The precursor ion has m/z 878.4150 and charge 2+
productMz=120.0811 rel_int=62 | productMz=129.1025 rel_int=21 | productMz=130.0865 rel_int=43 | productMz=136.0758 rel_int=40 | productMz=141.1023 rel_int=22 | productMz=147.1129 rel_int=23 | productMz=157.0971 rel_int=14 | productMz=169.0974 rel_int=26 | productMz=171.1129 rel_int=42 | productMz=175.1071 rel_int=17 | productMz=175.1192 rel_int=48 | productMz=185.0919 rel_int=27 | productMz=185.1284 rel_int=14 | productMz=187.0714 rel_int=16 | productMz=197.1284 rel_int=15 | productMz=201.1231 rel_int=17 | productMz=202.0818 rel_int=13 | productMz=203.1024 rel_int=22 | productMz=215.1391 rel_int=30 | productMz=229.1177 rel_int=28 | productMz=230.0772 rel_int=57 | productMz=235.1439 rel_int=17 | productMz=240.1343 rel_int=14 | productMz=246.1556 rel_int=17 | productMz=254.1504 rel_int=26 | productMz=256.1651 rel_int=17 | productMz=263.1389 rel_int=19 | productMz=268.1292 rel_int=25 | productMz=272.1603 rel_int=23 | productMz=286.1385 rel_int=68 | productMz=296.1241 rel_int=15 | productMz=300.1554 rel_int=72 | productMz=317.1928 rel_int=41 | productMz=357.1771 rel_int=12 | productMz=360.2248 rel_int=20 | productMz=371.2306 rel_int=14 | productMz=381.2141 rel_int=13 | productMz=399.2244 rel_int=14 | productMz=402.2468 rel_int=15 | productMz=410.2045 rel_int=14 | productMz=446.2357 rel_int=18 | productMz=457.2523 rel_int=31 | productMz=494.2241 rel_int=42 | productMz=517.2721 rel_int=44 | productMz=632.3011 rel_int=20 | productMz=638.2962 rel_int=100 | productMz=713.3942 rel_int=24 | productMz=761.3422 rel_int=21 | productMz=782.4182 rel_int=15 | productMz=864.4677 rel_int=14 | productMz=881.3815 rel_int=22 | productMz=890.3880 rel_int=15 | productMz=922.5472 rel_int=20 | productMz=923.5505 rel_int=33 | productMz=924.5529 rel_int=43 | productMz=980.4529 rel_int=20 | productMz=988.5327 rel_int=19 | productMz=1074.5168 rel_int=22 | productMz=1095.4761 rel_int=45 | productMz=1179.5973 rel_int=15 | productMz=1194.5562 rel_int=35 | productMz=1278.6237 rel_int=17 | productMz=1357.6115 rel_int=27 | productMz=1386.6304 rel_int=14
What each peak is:
- 147.1129: y1+
- 381.2141: y3+
- 638.2962: y5+
- 881.3815: y7+
- 980.4529: y8+
- 1095.4761: y9+
- 1194.5562: y10+
- 1357.6115: y11+
- 171.1129: b2+
- 300.1554: b3+
- 399.2244: b4+
- 129.1025: y1-H2O+
- 130.0865: y1-NH3+
- 272.1603: a3+
- 371.2306: a4+
- 268.1292: internal-GEV-H2O
- 286.1385: internal-GEV
- 120.0811: Imm-F
- 136.0758: Imm-Y
Plausible peptides:
- LGEVYVDVNEPC[Carbamidomethyl]SFK - 99%
Elemental formula: C78H118N18O26S
Cleavages seen: 10 of 14
Observed mass: 1754.815 Da
Stretches of unproven order: L1-G2, N9-E10, P11-C12, S13-F14

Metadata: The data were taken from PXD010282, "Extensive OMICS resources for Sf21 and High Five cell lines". The study covers Spodoptera frugiperda and Trichoplusia ni. Sample conditions: strain: Sf21; material: cells; extract: tryptic peptides, high pH reversed-phase prefractionated; method: MaxQuant Andromeda peak list, HCD FTMS. Protease used: trypsin. Peaks come from MaxQuant's processed lists, in which most multiply charged fragments are given as 1+.